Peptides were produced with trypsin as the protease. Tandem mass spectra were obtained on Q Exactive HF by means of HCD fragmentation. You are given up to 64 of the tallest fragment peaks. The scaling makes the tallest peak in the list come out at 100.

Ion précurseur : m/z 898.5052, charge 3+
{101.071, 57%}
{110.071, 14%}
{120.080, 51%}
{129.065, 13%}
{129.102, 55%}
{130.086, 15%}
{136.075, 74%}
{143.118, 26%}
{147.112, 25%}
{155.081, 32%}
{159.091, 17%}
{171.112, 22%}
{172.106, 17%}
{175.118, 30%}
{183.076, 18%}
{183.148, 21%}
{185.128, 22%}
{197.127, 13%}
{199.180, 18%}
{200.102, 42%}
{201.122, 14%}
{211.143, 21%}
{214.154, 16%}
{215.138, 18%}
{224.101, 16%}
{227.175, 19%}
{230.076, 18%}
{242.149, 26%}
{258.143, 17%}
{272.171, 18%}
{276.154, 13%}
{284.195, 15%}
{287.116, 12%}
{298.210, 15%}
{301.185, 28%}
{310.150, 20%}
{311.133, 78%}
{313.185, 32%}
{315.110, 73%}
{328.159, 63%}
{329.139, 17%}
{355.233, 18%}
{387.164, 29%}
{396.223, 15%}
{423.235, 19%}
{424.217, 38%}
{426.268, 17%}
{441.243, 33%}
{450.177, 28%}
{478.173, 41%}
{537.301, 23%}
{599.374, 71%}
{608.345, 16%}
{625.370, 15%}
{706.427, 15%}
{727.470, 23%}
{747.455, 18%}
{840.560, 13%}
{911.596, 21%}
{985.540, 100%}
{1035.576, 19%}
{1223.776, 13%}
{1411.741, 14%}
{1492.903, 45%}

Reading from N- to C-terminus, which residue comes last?
Lysine [K].

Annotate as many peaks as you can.
- 147.112: y(1)
- 276.154: y(2)
- 599.374: y(5)
- 727.470: y(6)
- 840.560: y(7)
- 911.596: y(8)
- 1223.776: y(11)
- 1492.903: y(14)
- 985.540: y(18) 2+
- 200.102: b(2)
- 328.159: b(3)
- 441.243: b(4)
- 625.370: b(6)
- 129.102: y(1)-H2O
- 130.086: y(1)-NH3
- 258.143: y(2)-H2O
- 355.233: y(6)-H2O 2+
- 183.076: b(2)-NH3
- 310.150: b(3)-H2O
- 311.133: b(3)-NH3
- 423.235: b(4)-H2O
- 424.217: b(4)-NH3
- 537.301: b(5)-NH3
- 608.345: b(6)-NH3
- 706.427: b(7)-H2O
- 101.071: a(1)
- 172.106: a(2)
- 143.118: internal AV-CO
- 155.081: internal PG
- 171.112: internal AV
- 183.148: internal PL-CO
- 185.128: internal IA
- 197.127: internal VP
- 199.180: internal LI-CO
- 211.143: internal PL
- 214.154: internal QL-CO
- 227.175: internal LI
- 242.149: internal QL
- 284.195: internal IAV
- 298.210: internal LIA
- 313.185: internal AQL
- 315.110: internal PGC[Carbamidomethyl]
- 426.268: internal AQLI
- 478.173: internal PGC[Carbamidomethyl]Y
- 136.075: Imm-Y

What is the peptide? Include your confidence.
QAQLIAVPGC[Carbamidomethyl]YPTAAQLALKPLIEK, probability 99%

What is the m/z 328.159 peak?
m/z 328.159 is b(3): the first 3 residues (QAQ), charge 1+.

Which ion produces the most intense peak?
m/z 985.540 is labelled y(18) 2+, which refers to the last 18 residues (PGCYPTAAQLALKPLIEK), charge 2+.